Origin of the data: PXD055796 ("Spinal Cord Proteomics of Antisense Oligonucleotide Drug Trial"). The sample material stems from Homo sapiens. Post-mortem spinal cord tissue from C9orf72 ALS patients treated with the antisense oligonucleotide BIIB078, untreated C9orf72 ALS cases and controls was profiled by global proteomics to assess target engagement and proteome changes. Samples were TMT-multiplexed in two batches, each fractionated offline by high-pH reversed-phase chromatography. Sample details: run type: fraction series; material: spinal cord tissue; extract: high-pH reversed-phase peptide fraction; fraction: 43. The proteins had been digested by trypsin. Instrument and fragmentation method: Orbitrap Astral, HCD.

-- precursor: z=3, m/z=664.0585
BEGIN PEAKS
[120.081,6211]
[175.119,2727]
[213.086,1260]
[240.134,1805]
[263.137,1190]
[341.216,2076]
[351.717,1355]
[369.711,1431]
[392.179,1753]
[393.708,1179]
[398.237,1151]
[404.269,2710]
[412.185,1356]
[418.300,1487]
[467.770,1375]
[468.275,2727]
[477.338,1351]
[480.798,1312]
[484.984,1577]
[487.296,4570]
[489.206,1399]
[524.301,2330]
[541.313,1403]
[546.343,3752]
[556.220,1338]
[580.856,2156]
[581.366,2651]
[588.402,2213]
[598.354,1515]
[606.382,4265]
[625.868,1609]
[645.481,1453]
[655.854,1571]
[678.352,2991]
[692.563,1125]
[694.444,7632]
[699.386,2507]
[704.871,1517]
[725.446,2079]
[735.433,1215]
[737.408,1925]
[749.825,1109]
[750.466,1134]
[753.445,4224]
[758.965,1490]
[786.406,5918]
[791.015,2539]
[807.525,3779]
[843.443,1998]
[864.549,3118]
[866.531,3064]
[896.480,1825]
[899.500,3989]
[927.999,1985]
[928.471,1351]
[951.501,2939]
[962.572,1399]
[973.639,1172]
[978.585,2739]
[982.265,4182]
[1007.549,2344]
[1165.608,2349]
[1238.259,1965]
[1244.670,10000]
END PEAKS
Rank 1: [TMTpro]-YLLLGNLLSPDNVVR
ID confidence: 0.99
Mods: a TMTpro tag on the N-terminus
Molecular formula: C85[13C]7H153N21[15N]2O25
Mass error: -2.3 ppm
Explained intensity: 33%
Bonds covered: 11 of 14
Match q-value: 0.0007
Cleavage: one end was not made by the enzyme
Stretches of unproven order: P10-D11, N12-V14
Fragment matches: {"y1": 175.119, "y4": 487.296, "y6": 699.386, "y7": 786.406, "y7++": 393.708, "y8": 899.500, "b1": 468.275, "b2": 581.366, "b3": 694.444, "b4": 807.525, "b5": 864.549, "b6": 978.585, "y14-NH3++": 753.445, "internal NLL": 341.216, "internal LLGN": 398.237}